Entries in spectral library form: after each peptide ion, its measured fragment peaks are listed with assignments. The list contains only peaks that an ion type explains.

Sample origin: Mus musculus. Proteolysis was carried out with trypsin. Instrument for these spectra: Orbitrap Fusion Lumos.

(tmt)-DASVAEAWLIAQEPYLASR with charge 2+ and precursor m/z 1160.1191
136.076 25 immonium Y
159.092 36 immonium W
175.119 56 y1
230.171 100 whole tag
233.128 22 int. PY-28
261.124 36 int. PY
345.198 82 b1
374.209 31 int. PYL
387.168 17 int. EAW
388.241 28 a2
416.235 40 b2
475.272 28 a3
503.267 68 b3
574.341 22 a4
602.336 65 b4
673.372 48 b5
706.389 35 y6
802.415 58 b6
873.452 78 b7
Conf.: high, 99%

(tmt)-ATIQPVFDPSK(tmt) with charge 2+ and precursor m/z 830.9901
120.081 2 immonium F
167.082 1 int. PS-18
169.134 6 int. PV-28
185.093 1 int. PS
187.145 3 int. TI-28
197.129 6 int. PV
215.139 1 int. TI
230.171 91 whole tag
242.150 2 int. IQ
273.213 15 a1
301.208 28 b1
325.188 1 int. QPV
344.198 1 int. PVF
358.266 2 y1-18
359.250 1 y1-17
362.172 1 int. VFD
374.261 11 a2
376.277 30 y1
384.245 6 b2-18
402.256 52 b2
459.225 6 int. PVFD
463.309 8 y2
487.345 16 a3
497.330 6 b3-18
515.340 27 b3
542.351 3 y3-18
560.362 100 y3
615.404 12 a4
625.388 1 b4-18
626.373 1 b4-17
643.399 36 b4
658.361 1 y4-17
675.389 5 y4
740.453 2 b5
811.525 2 a6
822.458 5 y5
839.521 3 b6
921.526 1 y6
986.590 1 b7
1018.579 9 y7
1101.616 6 b8
1129.615 2 y8-17
Conf.: high, 99%